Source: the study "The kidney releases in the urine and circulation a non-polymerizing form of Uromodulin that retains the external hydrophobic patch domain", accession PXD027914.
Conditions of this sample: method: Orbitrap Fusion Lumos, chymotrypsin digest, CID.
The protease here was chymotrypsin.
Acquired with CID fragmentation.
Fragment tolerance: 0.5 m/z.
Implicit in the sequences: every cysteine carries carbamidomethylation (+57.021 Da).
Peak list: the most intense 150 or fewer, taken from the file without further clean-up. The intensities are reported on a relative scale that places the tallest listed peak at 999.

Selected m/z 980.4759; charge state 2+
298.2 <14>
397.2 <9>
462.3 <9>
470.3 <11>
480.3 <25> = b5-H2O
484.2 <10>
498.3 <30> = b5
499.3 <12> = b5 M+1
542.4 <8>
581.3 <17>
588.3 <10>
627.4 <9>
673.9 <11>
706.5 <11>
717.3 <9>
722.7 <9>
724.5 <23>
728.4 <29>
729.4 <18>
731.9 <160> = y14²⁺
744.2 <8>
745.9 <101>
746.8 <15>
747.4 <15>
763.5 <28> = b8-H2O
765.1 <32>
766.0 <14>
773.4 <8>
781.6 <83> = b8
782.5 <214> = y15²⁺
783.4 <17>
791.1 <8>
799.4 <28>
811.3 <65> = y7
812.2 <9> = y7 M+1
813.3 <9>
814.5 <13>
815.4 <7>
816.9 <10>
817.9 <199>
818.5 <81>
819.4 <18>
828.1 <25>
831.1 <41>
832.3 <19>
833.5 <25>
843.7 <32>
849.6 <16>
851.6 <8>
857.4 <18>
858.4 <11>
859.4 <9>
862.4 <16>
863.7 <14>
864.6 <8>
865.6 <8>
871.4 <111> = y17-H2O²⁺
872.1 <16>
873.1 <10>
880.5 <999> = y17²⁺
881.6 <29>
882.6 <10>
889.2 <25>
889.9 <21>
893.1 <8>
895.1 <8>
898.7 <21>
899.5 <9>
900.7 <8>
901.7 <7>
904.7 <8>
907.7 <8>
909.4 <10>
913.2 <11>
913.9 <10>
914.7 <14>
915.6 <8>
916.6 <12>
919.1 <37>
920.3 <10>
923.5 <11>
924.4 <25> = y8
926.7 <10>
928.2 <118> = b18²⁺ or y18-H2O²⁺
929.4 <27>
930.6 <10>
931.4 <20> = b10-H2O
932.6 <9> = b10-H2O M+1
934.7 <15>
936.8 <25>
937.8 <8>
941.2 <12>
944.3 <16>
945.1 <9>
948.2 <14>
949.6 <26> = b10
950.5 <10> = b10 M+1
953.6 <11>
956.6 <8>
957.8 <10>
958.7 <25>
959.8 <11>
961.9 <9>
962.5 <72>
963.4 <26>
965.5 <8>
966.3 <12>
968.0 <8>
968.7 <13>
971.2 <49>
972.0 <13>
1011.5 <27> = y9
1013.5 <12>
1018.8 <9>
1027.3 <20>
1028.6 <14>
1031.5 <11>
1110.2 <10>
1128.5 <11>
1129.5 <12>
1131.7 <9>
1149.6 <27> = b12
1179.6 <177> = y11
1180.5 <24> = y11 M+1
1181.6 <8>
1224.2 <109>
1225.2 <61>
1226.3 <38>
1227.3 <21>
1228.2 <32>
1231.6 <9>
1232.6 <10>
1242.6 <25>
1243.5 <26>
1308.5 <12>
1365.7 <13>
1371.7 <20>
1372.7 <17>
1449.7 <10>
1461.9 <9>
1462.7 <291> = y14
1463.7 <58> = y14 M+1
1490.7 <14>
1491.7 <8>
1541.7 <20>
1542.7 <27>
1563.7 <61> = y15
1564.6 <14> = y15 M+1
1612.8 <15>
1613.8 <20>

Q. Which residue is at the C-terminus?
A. Serine, written S.

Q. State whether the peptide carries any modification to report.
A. Nope.

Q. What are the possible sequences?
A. SLPVTPGEPASISCRSSQS 99%

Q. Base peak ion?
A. That's y17²⁺ at m/z 880.5, in other words the last 17 residues (PVTPGEPASISCRSSQS), charge 2+.

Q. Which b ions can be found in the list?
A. b5, b8, b10 and b12.

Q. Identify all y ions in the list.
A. y7, y8, y9, y11, y14, y15 and y17.